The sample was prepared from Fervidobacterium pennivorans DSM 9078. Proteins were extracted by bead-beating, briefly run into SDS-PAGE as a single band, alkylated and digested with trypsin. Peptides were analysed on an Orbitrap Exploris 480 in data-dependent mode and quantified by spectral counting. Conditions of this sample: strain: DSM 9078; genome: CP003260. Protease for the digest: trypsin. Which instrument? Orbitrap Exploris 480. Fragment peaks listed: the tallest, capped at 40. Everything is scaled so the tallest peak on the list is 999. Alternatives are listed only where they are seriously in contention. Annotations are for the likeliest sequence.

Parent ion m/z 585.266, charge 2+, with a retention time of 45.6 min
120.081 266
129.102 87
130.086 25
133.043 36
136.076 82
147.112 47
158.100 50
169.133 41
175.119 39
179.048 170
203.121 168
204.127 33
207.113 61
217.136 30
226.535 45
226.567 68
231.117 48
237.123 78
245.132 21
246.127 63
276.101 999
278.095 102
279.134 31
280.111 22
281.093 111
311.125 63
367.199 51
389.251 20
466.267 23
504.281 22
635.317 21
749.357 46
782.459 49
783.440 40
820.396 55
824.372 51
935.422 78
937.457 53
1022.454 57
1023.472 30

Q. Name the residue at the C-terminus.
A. Residue: arginine (R).

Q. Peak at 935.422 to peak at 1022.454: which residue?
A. The distance between the peaks is 87.032, which fits the residue mass of serine (S), 87.032.

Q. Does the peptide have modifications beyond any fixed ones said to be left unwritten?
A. No, there is none to report.

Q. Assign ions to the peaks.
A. y1 +R at 175.12; y3 +LT at 389.25; y4 +D at 504.28; y5 +M at 635.32; y6 +N at 749.36; y7 +A at 820.40; y8 +D at 935.42; y9 +S at 1022.45; a2 at 207.11; immonium F at 120.08

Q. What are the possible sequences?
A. FSDANMDLTR - 99%

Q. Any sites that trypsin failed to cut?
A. The peptide contains none.

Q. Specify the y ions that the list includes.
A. y1, y3, y4, y5, y6, y7, y8 and y9.